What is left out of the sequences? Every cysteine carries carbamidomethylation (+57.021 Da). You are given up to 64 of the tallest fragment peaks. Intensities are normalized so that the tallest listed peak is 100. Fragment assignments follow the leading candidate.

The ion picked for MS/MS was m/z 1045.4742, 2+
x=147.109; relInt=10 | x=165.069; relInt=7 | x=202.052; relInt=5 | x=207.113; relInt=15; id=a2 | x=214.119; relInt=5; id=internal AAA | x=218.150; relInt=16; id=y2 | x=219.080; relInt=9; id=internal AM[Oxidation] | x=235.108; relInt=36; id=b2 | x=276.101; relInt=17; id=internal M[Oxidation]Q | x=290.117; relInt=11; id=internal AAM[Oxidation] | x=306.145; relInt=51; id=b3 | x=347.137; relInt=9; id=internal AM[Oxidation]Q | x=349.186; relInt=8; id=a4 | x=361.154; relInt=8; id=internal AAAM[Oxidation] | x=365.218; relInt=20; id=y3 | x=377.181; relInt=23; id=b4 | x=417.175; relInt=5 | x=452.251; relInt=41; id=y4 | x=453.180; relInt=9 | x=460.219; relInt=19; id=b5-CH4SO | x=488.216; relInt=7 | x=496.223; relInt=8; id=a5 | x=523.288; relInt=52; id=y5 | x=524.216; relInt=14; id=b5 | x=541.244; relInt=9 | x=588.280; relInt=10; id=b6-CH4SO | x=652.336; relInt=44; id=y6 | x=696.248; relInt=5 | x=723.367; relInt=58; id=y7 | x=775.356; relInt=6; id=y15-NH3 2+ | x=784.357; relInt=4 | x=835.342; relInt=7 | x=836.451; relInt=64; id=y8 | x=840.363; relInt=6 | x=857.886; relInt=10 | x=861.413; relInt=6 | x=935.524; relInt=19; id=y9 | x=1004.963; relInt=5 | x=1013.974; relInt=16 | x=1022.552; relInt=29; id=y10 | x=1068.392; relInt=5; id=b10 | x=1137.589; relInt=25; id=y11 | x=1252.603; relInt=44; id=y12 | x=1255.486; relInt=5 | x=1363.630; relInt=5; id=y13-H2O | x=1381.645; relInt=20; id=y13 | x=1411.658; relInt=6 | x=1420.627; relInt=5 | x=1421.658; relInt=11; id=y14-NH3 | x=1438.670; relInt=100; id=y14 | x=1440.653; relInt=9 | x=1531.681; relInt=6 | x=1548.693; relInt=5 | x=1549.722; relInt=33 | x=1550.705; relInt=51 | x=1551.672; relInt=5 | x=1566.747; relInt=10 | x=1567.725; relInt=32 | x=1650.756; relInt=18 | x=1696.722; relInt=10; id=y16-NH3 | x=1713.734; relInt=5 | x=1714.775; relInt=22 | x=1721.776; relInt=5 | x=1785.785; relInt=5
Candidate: YAAAM[Oxidation]QGEDDSVLAEASFAK
P(correct): 99%
PTMs: oxidation on M5; Formula: C89H136N22O34S; Calculated mass: 2088.9310 Da; Explained intensity: 71%; Bonds covered: 17 of 19; Protein match: GPN-loop GTPase (SMACR_01093, A0A8S8ZJH5); Protein's organism: Sordaria macrospora; Order taken from the database: Y1-A2, A19-K20

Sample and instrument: Species of origin: Sordaria macrospora. Sample details: strain: R19027 (wild type); genotype: wild type; genome: PRJNA391581; material: mycelium; time: 7 days; medium: BMM liquid medium; method: trypsin digestion, pH 8. The protease here was trypsin.